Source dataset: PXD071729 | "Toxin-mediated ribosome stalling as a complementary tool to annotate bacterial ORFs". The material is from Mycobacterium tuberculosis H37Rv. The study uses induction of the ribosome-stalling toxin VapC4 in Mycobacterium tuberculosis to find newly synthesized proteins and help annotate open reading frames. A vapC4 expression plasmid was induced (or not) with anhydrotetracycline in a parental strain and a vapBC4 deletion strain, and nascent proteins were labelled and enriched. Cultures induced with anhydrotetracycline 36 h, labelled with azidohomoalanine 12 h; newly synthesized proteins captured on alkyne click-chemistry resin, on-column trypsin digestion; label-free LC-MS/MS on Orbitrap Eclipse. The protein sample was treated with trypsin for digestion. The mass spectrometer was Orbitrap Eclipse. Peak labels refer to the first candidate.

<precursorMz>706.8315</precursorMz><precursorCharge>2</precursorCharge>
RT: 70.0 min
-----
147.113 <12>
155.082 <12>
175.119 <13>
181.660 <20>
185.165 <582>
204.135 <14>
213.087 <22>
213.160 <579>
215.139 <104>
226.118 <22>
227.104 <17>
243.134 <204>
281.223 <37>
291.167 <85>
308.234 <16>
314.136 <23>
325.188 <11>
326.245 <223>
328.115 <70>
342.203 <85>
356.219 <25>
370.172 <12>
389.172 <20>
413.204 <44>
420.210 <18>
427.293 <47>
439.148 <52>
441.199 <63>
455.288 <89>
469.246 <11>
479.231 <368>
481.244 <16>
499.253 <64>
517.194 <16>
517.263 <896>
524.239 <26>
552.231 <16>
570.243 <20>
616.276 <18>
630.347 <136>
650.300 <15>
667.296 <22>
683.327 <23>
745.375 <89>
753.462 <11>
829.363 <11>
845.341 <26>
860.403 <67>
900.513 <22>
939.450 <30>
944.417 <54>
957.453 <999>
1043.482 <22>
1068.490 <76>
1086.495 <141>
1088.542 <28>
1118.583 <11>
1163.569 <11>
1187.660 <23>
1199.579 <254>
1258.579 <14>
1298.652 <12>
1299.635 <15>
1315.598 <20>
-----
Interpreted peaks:
155.082,b2+
175.119,y1+
370.172,b4+
469.246,b5+
616.276,y4+
845.341,y6+
944.417,y7+
1043.482,y8+
1258.579,y10+
1315.598,y11+
Plausible peptides:
* PGSQVVNDYYDR [toss-up, 50%]
Precursor neutral mass: 1411.648 Da